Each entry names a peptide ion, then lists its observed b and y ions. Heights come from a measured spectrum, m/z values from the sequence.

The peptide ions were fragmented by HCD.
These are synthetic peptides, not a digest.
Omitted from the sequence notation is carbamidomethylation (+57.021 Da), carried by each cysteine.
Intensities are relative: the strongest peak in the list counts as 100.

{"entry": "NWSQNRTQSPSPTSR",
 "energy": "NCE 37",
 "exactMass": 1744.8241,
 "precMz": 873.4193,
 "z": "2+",
 "m_z": [175.119, 262.151, 301.130, 388.162, 460.251, 644.336, 723.358, 731.368, 786.364, 859.427, 960.474, 1015.470, 1102.502, 1286.587],
 "I": [83, 17, 67, 17, 50, 100, 17, 67, 33, 67, 67, 33, 50, 33],
 "ann": ["y(1)", "y(2)", "b(2)", "b(3)", "y(4)", "y(6)", "y(13)++", "y(7)", "b(6)", "y(8)", "y(9)", "b(8)", "b(9)", "b(11)"]}

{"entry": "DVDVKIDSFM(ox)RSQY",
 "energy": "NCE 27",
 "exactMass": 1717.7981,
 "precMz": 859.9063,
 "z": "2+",
 "m_z": [182.081, 215.103, 330.130, 429.198, 553.273, 557.293, 645.811, 661.824, 670.377, 695.345, 700.308, 705.340, 752.859, 769.369, 785.404, 802.393, 847.377, 934.409, 1049.436, 1162.520, 1290.615],
 "I": [5, 15, 100, 37, 8, 4, 45, 4, 28, 58, 6, 5, 30, 32, 15, 18, 6, 24, 55, 54, 26],
 "ann": ["y(1)", "b(2)", "b(3)", "b(4)", "y(4)", "b(5)", "y(10)++", "b(11)++", "b(6)", "y(11)++", "y(5)", "b(12)++", "y(12)++", "b(13)++", "b(7)", "y(13)++", "y(6)", "y(7)", "y(8)", "y(9)", "y(10)"]}

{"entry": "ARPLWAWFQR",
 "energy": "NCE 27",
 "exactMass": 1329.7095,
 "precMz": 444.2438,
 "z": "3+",
 "m_z": [175.119, 225.627, 228.146, 303.178, 312.684, 318.666, 348.203, 438.282, 441.243, 450.246, 624.362, 636.325, 695.399, 707.362, 881.478],
 "I": [17, 6, 9, 20, 11, 7, 9, 42, 3, 100, 41, 85, 67, 39, 7],
 "ann": ["y(1)", "y(3)++", "b(2)", "y(2)", "b(5)++", "y(4)++", "b(6)++", "b(4)", "b(7)++", "y(3)", "b(5)", "y(4)", "b(6)", "y(5)", "b(7)"]}

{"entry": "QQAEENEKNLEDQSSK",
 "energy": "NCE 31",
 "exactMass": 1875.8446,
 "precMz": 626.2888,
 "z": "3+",
 "m_z": [147.113, 234.145, 257.124, 321.177, 449.235, 524.767, 564.262, 589.288, 646.310, 693.305, 710.831, 714.815, 775.352, 806.389, 810.871, 829.332, 865.877, 874.900, 920.432, 1048.527],
 "I": [40, 27, 12, 20, 40, 21, 35, 16, 22, 75, 32, 11, 32, 47, 100, 11, 13, 12, 60, 12],
 "ann": ["y(1)", "y(2)", "b(2)", "y(3)", "y(4)", "y(9)++", "y(5)", "y(10)++", "y(11)++", "y(6)", "y(12)++", "b(12)++", "y(13)++", "y(7)", "y(14)++", "b(7)", "b(15)++", "y(15)++", "y(8)", "y(9)"]}

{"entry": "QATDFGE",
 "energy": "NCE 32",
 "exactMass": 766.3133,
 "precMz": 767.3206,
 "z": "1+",
 "m_z": [148.060, 200.103, 205.082, 301.151, 352.150, 416.178, 563.246, 568.225],
 "I": [14, 100, 21, 24, 67, 55, 22, 45],
 "ann": ["y(1)", "b(2)", "y(2)", "b(3)", "y(3)", "b(4)", "b(5)", "y(5)"]}

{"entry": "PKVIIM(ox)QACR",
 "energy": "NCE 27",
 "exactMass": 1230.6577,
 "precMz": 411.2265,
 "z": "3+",
 "m_z": [175.119, 203.597, 219.657, 226.155, 267.626, 276.199, 325.223, 335.150, 341.144, 349.717, 397.686, 406.187, 413.746, 438.307, 503.762, 534.245, 551.392, 567.810, 681.281, 698.427, 794.365, 826.486, 907.449],
 "I": [12, 2, 1, 17, 1, 3, 16, 38, 15, 4, 8, 78, 1, 23, 1, 100, 15, 11, 18, 4, 4, 1, 2],
 "ann": ["y(1)", "y(3)++", "b(4)++", "b(2)", "y(4)++", "b(5)++", "b(3)", "y(2)", "y(5)++", "b(6)++", "y(6)++", "y(3)", "b(7)++", "b(4)", "y(8)++", "y(4)", "b(5)", "y(9)++", "y(5)", "b(6)", "y(6)", "b(7)", "y(7)"]}